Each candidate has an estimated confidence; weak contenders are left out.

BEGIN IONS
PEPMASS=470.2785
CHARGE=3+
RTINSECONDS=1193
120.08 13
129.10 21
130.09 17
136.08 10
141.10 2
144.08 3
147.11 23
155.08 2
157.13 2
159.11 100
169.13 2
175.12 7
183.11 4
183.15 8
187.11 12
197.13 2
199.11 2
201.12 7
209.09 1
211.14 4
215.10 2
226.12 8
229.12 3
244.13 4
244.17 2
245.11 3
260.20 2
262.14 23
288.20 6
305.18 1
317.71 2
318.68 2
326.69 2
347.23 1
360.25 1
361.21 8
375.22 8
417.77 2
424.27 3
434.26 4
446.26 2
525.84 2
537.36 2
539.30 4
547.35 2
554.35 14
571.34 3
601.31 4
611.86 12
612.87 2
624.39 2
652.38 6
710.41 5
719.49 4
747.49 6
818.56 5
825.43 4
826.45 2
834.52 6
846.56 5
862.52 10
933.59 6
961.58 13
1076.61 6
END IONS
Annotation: y1-H2O = 129.10, y1-NH3 = 130.09, y1 = 147.11, GP internal = 155.08, a2 = 159.11, PI-CO internal = 183.15, b2 = 187.11, PI internal = 211.14, VD internal = 215.10, y2-H2O = 244.13, y2-NH3 = 245.11, y2 = 262.14, y3 = 361.21, GPIR internal = 424.27, y9^2 = 525.84, y10^2 = 554.35, y5 = 571.34, y11^2 = 611.86
Rank 1: SVDGPIRLPIVDK 0.99
Modified residues: none; Molecular formula: C63H109N17O19; Mass error: +3.6 ppm; Explained intensity: 58%; From protein: Eukaryotic peptide chain release factor GTP-binding subunit ERF3A (GSPT1, P15170); Position in protein: 297-309; Species: Homo sapiens; Observed mass: 1407.814 Da; Residues whose order the peaks leave open: S1-V2, P5-L8, P9-I10

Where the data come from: Sample from Homo sapiens. Recorded for this sample: strain: Panc-1; material: pancreatic ductal adenocarcinoma cells; treatment: pull-down with bait Flag-PAI-1; extract: anti-Flag immunoprecipitate. The peptides come from proteins digested with trypsin. The mass spectrometer used was Q Exactive Plus, with HCD as the fragmentation method.